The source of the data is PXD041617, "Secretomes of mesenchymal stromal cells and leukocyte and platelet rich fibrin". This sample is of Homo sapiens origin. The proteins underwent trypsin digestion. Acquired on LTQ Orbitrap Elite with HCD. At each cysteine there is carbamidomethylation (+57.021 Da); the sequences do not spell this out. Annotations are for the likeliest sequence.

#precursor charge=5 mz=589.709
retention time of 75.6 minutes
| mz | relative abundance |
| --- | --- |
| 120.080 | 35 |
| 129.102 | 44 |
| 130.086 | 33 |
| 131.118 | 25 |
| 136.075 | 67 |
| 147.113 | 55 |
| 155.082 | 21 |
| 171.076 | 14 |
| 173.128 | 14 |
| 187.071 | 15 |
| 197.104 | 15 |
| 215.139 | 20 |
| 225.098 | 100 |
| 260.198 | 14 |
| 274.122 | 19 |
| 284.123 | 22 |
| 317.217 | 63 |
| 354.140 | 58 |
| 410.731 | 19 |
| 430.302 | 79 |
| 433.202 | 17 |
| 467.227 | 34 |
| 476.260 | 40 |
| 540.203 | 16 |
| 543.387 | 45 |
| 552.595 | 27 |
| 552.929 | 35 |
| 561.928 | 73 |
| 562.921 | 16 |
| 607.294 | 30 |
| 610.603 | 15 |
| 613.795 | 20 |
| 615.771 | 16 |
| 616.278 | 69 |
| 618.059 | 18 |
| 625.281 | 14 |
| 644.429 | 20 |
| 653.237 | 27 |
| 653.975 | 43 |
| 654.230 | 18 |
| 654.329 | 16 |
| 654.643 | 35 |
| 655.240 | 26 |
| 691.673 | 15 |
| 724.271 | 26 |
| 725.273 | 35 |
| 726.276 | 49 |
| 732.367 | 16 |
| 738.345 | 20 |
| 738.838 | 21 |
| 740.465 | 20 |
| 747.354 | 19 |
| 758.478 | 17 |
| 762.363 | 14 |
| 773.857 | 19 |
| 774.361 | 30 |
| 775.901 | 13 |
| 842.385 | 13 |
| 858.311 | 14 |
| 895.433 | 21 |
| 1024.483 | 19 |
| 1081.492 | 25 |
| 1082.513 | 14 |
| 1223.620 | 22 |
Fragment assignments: 147.113 = y1, 260.198 = y2, 317.217 = y3, 430.302 = y4, 543.387 = y5, 644.429 = y6, 758.478 = y8, 225.098 = b2, 354.140 = b3, 467.227 = b4, 738.345 = b13(2+), 773.857 = b14(2+), 842.385 = b15(2+), 561.928 = b15(3+), 616.278 = b16(3+), 653.975 = b17(3+), 691.673 = b18(3+), 129.102 = y1-H2O, 130.086 = y1-NH3, 740.465 = y8-H2O, 615.771 = b11-H2O(2+), 197.104 = a2, 215.139 = internal-TL, 136.075 = Imm-Y, 774.361 = b14(2+) 13C
First choice: SHELPCGHTQTVQAHYILNGGTLLGLK (high)
Mods: only the fixed ones | Elemental formula: C129H206N38O39S | Calculated monoisotopic mass: 2943.5025 Da | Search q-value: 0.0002 | Neutral mass: 2943.509 Da | Termini: one end was not made by the enzyme